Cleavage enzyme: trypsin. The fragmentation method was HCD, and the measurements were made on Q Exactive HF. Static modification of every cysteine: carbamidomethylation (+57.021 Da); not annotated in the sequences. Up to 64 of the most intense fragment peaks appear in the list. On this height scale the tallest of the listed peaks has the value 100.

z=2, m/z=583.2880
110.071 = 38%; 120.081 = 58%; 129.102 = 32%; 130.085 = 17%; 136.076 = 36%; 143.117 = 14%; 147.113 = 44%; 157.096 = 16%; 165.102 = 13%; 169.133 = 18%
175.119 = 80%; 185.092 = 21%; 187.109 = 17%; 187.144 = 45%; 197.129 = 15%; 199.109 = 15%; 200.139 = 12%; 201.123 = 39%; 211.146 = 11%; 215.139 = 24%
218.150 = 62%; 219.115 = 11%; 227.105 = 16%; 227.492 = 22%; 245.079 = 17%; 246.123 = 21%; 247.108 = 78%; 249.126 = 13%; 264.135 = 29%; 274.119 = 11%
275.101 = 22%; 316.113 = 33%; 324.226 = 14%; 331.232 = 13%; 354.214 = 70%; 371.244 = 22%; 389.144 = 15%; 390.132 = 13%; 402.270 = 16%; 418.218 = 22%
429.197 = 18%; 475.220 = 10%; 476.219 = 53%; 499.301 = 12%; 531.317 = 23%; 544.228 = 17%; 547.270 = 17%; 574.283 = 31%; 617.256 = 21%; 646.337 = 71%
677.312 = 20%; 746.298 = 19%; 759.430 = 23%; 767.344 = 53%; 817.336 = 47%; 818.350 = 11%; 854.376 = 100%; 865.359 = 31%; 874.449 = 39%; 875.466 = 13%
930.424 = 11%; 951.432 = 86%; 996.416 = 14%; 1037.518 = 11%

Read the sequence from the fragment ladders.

The precursor m/z of 583.2880 at charge 2+ translates to a neutral mass of 1164.561 Da.

Series: y; read from: C-terminus; start: water plus a proton (19.018):
y1 147.113: +128.095 = K
y2 218.150: +71.037 = A
y3 331.232: +113.082 = L/I
y4 402.270: +71.038 = A
y5 531.317: +129.047 = E
y6 646.337: +115.020 = D
y7 759.430: +113.093 = L/I
y8 874.449: +115.019 = D
y9 1037.518: +163.069 = Y
Subtract the last y ion from the whole peptide (MH+): 128.05 = Q

The match is the peptide QYDIDEAIAK. Its calculated mass is 1164.566 Da. Note that the steps do not separate L from I.

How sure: near certain
Peak identities:
  646.337 y6
  218.150 y2
  817.336 b7-H2O
  147.113 y1
  874.449 y8
  201.123 y2-NH3
  136.076 imm(Y)
  316.113 internal DEA
  129.102 y1-H2O
  574.283 precursor-H2O^2
  264.135 a2
  759.430 y7
  531.317 y5
  275.101 b2-NH3
  617.256 b5-H2O
  746.298 b6-H2O
  429.197 internal IDEA
  130.085 y1-NH3
  402.270 y4
  389.144 b3-H2O
  390.132 b3-NH3
  331.232 y3
  200.139 y2-H2O
  274.119 b2-H2O
  1037.518 y9
  930.424 b8-H2O